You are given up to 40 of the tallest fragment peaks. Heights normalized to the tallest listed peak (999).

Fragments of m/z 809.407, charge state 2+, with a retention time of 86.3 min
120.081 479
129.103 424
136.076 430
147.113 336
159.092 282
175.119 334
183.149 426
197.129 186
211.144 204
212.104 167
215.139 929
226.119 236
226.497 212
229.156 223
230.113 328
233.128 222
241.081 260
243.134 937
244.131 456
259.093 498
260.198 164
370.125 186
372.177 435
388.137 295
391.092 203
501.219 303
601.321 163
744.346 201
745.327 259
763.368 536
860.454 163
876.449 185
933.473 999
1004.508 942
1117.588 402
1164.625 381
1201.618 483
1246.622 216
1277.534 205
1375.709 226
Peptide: IEEELAGIC(cam)DDILK - 99%
Calculated mass: 1616.7967 Da
Backbone bonds with an ion: 9 of 13
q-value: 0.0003
Measured neutral mass: 1616.799 Da
Residues whose order the peaks leave open: I1-E2, C9-I12
Annotated peaks:
y8 933.47
y9 1004.51
b2 243.13
a2 215.14
y6 763.37
internal EE 259.09
b3 372.18
y1-H2O 129.10
y10 1117.59
y1 147.11
b4 501.22
internal EEE 388.14
internal EE-H2O 241.08
internal C(cam)DD 391.09
y13-NH3++ 744.35
internal EEE-H2O 370.13
y7 876.45
y2 260.20

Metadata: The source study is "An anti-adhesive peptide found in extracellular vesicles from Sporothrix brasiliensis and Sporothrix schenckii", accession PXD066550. Origin (species): Sporothrix sp. The protease here was trypsin. Fragmentation: HCD; instrument: Orbitrap Exploris 480.